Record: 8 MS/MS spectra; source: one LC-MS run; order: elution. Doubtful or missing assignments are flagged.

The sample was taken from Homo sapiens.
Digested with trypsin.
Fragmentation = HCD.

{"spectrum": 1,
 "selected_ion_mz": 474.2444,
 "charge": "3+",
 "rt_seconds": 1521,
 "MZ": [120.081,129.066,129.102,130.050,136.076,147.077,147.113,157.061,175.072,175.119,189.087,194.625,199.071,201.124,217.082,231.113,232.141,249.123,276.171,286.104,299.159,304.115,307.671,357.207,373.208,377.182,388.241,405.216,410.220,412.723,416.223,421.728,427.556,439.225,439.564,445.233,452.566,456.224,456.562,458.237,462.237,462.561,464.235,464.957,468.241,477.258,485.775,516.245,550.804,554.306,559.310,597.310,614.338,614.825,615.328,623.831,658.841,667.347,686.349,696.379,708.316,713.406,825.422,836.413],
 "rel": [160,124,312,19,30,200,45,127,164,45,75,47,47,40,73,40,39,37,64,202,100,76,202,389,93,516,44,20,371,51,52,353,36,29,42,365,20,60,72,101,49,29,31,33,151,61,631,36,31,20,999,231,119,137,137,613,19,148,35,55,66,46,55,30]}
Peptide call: SSEFKEVPERGR (confident, 99%)
Modifications: none; Calculated monoisotopic mass: 1419.7106 Da; Mass error: +0.5 ppm; Explained intensity: 75%; Cleavages seen: 10 of 11; Observed mass: 1419.711 Da
Annotated peaks: 175.119 y1 | 232.141 y2 | 388.241 y3 | 194.625 y3^2+ | 614.338 y5 | 307.671 y5^2+ | 713.406 y6 | 357.207 y6^2+ | 421.728 y7^2+ | 485.775 y8^2+ | 559.310 y9^2+ | 373.208 y9^3+ | 623.831 y10^2+ | 416.223 y10^3+ | 667.347 y11^2+ | 445.233 y11^3+ | 175.072 b2 | 304.115 b3 | 708.316 b6 | 597.310 y5-NH3 | 299.159 y5-NH3^2+ | 696.379 y6-NH3 | 825.422 y7-NH3 | 412.723 y7-H2O^2+ | 477.258 y8-NH3^2+ | 614.825 y10-H2O^2+ | 658.841 y11-NH3^2+ | 157.061 b2-H2O | 286.104 b3-H2O | 147.077 a2 | 468.241 prec-H2O^3+ | 189.087 SE-CO internal | 199.071 SE-H2O internal | 217.082 SE internal | 276.171 FK internal | 405.216 EFK internal | 120.081 imm. F | 615.328 y10-H2O^2+ isotope

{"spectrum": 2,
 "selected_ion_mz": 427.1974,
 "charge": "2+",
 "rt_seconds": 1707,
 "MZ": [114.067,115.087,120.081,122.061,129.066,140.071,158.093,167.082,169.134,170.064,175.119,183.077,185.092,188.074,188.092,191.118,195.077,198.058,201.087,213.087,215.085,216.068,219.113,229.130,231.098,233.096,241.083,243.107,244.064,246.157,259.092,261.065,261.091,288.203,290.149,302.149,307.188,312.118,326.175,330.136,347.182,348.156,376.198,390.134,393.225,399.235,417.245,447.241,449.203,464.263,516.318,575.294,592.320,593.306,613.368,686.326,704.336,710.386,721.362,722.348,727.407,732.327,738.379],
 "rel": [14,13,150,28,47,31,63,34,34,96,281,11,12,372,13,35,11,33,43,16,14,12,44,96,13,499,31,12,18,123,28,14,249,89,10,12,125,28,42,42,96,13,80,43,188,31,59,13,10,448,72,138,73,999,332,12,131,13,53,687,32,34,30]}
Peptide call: MEQ(deam)AFAR (confident, 99%)
Modifications: deamidation on Q3; Calculated monoisotopic mass: 852.3800 Da; Mass error: +0.3 ppm; Explained intensity: 66%; Cleavages seen: 6 of 6; Observed mass: 852.380 Da
Annotated peaks: 175.119 y1 | 246.157 y2 | 393.225 y3 | 464.263 y4 | 593.306 y5 | 722.348 y6 | 261.091 b2 | 390.134 b3 | 158.093 y1-NH3 | 229.130 y2-NH3 | 376.198 y3-NH3 | 447.241 y4-NH3 | 704.336 y6-H2O | 233.096 a2 | 191.118 AF-CO internal | 201.087 Q(deam)A internal | 219.113 AF internal | 231.098 EQ(deam)-CO internal | 241.083 EQ(deam)-H2O internal | 259.092 EQ(deam) internal | 290.149 AFA internal | 348.156 Q(deam)AF internal | 120.081 imm. F

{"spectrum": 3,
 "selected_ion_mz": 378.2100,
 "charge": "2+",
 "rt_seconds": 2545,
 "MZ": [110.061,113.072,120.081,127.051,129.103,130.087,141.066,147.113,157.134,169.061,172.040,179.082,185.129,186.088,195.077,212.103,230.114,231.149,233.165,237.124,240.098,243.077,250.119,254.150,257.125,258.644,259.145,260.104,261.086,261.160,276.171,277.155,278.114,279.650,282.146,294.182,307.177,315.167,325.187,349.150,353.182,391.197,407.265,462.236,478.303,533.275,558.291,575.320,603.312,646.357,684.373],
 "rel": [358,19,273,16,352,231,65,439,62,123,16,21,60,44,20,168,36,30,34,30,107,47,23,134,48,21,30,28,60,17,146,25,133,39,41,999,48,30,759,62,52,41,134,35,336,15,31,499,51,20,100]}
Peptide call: (carb)-HPALFK (probable, 90%)
Modifications: carbamylation on the N-terminus; Calculated monoisotopic mass: 754.4126 Da; Mass error: -9.5 ppm; Explained intensity: 45%; Cleavages seen: 4 of 5; Observed mass: 754.405 Da
Annotated peaks: 147.113 y1 | 294.182 y2 | 407.265 y3 | 478.303 y4 | 129.103 y1-H2O | 130.087 y1-NH3 | 276.171 y2-H2O | 277.155 y2-NH3 | 120.081 imm. F

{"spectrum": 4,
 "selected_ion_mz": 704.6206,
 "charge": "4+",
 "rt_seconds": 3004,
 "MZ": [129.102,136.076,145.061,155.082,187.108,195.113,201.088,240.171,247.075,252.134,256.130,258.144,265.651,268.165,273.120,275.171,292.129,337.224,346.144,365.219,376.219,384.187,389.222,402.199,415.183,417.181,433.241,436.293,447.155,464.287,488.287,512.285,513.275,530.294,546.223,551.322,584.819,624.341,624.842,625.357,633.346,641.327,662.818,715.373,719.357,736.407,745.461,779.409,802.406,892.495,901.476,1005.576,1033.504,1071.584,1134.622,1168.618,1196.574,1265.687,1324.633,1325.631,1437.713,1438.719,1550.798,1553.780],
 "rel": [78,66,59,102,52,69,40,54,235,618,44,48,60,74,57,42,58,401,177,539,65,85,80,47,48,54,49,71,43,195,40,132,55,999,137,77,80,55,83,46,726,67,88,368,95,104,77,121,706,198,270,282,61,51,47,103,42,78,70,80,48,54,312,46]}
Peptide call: MDVAEPYKVYQLLPPGIVSGQPGTQK (confident, 99%)
Modifications: none; Calculated monoisotopic mass: 2814.4626 Da; Mass error: -3.3 ppm; Explained intensity: 86%; Cleavages seen: 19 of 25; Observed mass: 2814.453 Da
Annotated peaks: 275.171 y2 | 376.219 y3 | 433.241 y4 | 530.294 y5 | 265.651 y5^2+ | 715.373 y7 | 802.406 y8 | 901.476 y9 | 1071.584 y11 | 584.819 y12^2+ | 1265.687 y13 | 633.346 y13^2+ | 1005.576 y19^2+ | 247.075 b2 | 346.144 b3 | 417.181 b4 | 546.223 b5 | 1033.504 b9 | 1196.574 b10 | 1324.633 b11 | 662.818 b11^2+ | 1437.713 b12 | 719.357 b12^2+ | 1550.798 b13 | 129.102 y1-H2O | 258.144 y2-NH3 | 512.285 y5-H2O | 641.327 y6-NH3 | 624.341 y13-H2O^2+ | 145.061 SG internal | 155.082 PG internal | 187.108 VS internal | 195.113 PP internal | 201.088 AE internal | 252.134 PPG internal | 256.130 PGT internal | 268.165 PGI internal | 273.120 SGQ internal | 292.129 YQ internal | 365.219 LPPG internal | 384.187 QPGT internal | 389.222 PYK internal | 415.183 DVAE internal | 464.287 PPGIV internal | 488.287 PYKV internal | 551.322 PPGIVS internal | 779.409 PYKVYQ internal | 136.076 imm. Y | 624.842 y13-H2O^2+ isotope | 1325.631 b11 isotope | 1438.719 b12 isotope

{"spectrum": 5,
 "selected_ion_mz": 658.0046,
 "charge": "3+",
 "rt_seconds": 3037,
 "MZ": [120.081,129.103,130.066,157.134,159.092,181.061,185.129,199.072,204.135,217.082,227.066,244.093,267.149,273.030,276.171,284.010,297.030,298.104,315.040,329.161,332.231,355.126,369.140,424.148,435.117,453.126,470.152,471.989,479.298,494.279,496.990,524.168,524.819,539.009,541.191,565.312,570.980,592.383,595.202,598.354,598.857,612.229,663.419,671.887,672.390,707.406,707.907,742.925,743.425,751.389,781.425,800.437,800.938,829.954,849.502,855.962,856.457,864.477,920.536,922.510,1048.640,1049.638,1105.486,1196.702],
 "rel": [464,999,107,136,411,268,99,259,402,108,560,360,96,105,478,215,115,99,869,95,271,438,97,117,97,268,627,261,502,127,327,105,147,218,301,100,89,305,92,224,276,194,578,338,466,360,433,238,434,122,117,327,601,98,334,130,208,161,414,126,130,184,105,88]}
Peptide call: EDQDAAFFKAWAIFKGK (confident, 99%)
Modifications: none; Calculated monoisotopic mass: 1970.9890 Da; Mass error: +1.5 ppm; Explained intensity: 70%; Cleavages seen: 14 of 16; Observed mass: 1970.992 Da
Annotated peaks: 204.135 y2 | 332.231 y3 | 479.298 y4 | 592.383 y5 | 663.419 y6 | 849.502 y7 | 920.536 y8 | 1048.640 y9 | 524.819 y9^2+ | 598.354 y10^2+ | 671.887 y11^2+ | 707.406 y12^2+ | 742.925 y13^2+ | 800.437 y14^2+ | 864.477 y15^2+ | 129.103 y1-H2O | 855.962 y15-NH3^2+ | 227.066 b2-H2O | 355.126 b3-H2O | 470.152 b4-H2O | 541.191 b5-H2O | 612.229 b6-H2O | 217.082 a2 | 157.134 AI-CO internal | 185.129 AI internal | 244.093 DQ internal | 276.171 FK internal | 329.161 AWA internal | 494.279 AFFK internal | 120.081 imm. F | 159.092 imm. W | 598.857 y10^2+ isotope | 672.390 y11^2+ isotope | 707.907 y12^2+ isotope | 800.938 y14^2+ isotope | 856.457 y15-NH3^2+ isotope

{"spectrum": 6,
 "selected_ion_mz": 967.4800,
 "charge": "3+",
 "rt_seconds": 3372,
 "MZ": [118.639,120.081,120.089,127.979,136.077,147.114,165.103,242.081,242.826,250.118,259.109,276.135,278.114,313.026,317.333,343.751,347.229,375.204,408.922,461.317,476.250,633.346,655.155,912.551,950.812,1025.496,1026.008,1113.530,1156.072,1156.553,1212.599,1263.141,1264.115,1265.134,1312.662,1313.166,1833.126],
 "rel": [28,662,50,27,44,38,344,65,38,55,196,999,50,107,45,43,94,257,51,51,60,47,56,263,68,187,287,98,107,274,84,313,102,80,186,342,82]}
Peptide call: FQVTLNFWEESHGSSHTPQNLITVK with an M+1 precursor (possible, 50%); FQVTLN(deam)FWEESHGSSHTPQNLITVK (unlikely, 35%)
Deamidation and a 13C precursor both add about 1 Da.
Observed mass: 2899.418 Da (M+1 peak)
Annotated peaks for the leading candidate: 147.114 y1 | 347.229 y3 | 912.551 y8 | 1025.496 y18^2+ | 1156.072 y20^2+ | 1212.599 y21^2+ | 1263.141 y22^2+ | 1312.662 y23^2+ | 276.135 b2 | 375.204 b3 | 476.250 b4 | 259.109 b2-NH3 | 120.081 imm. F | 1313.166 y23^2+ isotope

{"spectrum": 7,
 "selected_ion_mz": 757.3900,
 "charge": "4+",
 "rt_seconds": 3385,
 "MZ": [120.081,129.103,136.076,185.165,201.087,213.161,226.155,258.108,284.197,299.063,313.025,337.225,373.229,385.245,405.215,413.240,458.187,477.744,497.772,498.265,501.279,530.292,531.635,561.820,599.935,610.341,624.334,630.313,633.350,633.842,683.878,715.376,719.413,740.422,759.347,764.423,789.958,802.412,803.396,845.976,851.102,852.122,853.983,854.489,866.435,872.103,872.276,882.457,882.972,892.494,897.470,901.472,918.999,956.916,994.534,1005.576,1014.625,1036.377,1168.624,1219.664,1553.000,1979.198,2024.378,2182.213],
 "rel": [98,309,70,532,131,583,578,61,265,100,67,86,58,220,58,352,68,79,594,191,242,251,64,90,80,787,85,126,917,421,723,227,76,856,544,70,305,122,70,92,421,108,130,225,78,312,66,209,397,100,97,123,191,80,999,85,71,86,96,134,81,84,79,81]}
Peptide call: LVAEPSGSESSM(ox)EQVLFPKPGPLEPTQR (probable, 90%)
Modifications: oxidation on M12; Calculated monoisotopic mass: 3025.5067 Da; Mass error: +8.0 ppm; Explained intensity: 57%; Cleavages seen: 13 of 27; Observed mass: 3025.531 Da
Annotated peaks: 501.279 y4 | 630.313 y5 | 897.470 y8 | 994.534 y9 | 497.772 y9^2+ | 561.820 y10^2+ | 1219.664 y11 | 610.341 y11^2+ | 683.878 y12^2+ | 740.422 y13^2+ | 789.958 y14^2+ | 853.983 y15^2+ | 872.103 y24^3+ | 213.161 b2 | 284.197 b3 | 413.240 b4 | 185.165 a2 | 385.245 a4 | 201.087 AE internal | 226.155 PK internal | 258.108 EQ internal | 458.187 PSGSE internal | 120.081 imm. F | 854.489 y15^2+ isotope

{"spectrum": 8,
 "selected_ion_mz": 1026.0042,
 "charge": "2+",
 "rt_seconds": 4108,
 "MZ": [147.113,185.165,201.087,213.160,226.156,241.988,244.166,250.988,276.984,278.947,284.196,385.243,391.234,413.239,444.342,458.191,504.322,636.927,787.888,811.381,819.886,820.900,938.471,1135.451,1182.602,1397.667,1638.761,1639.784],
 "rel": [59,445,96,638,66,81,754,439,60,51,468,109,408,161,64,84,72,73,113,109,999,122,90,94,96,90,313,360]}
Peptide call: LVAEPSGSESSM(ox)EQVLFPK (probable, 90%)
Modifications: oxidation on M12; Calculated monoisotopic mass: 2049.9929 Da; Mass error: +0.5 ppm; Explained intensity: 77%; Cleavages seen: 8 of 18; Observed mass: 2049.994 Da
Annotated peaks: 147.113 y1 | 244.166 y2 | 391.234 y3 | 504.322 y4 | 1397.667 y12 | 1638.761 y15 | 819.886 y15^2+ | 213.160 b2 | 284.196 b3 | 413.239 b4 | 226.156 y2-H2O | 787.888 y15-CH4SO^2+ | 811.381 y15-NH3^2+ | 185.165 a2 | 385.243 a4 | 201.087 AE internal | 458.191 PSGSE internal